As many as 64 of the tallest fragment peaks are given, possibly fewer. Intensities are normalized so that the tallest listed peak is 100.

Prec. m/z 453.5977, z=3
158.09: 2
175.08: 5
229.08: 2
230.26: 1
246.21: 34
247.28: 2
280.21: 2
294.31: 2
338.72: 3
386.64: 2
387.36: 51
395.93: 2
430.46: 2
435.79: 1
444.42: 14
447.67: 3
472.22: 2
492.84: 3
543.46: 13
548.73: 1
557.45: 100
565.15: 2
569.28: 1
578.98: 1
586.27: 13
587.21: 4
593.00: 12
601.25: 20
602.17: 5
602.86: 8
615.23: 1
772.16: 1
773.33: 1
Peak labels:
| m/z | ion |
|---|---|
| 175.08 | y1 +R |
| 246.21 | y2 +A |
| 472.22 | y4 +PE |
| 586.27 | y5 +N |
| 387.36 | b3(2+) +(+229.16)-K(+229.16)AD |
| 444.42 | b4(2+) +N |
| 492.84 | b5(2+) +P |
| 557.45 | b6(2+) +E |
| 593.00 | b7(2+) +A |
| 158.09 | y1-NH3 |
| 229.08 | y2-NH3 |
| 447.67 | precursor-H2O(3+) |
| 587.21 | y5+i |
Proposed sequence: (+229.16)-K(+229.16)ADNPEAR
ID confidence: firm
Formula: C52[13C]8H101N15[15N]2O18; Mass error: -0.5 ppm; Explained intensity: 77%; Backbone bonds with an ion: 5 of 7; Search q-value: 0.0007; Protein match: DNA excision repair protein ERCC-6-like (Ercc6l, Q8BHK9); Organism: Mus musculus

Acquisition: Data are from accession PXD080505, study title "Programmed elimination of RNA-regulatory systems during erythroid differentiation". The study's record names Homo sapiens and Mus musculus. Sample conditions: material: sorted blood reticulocytes; method: TMT multiplexed, SPS-MS3 with FAIMS; fraction: BPRP fraction 02. Proteolysis was carried out with trypsin. The experiment used CID for fragmentation. Low-resolution MS/MS; allow 0.5 m/z on fragment masses.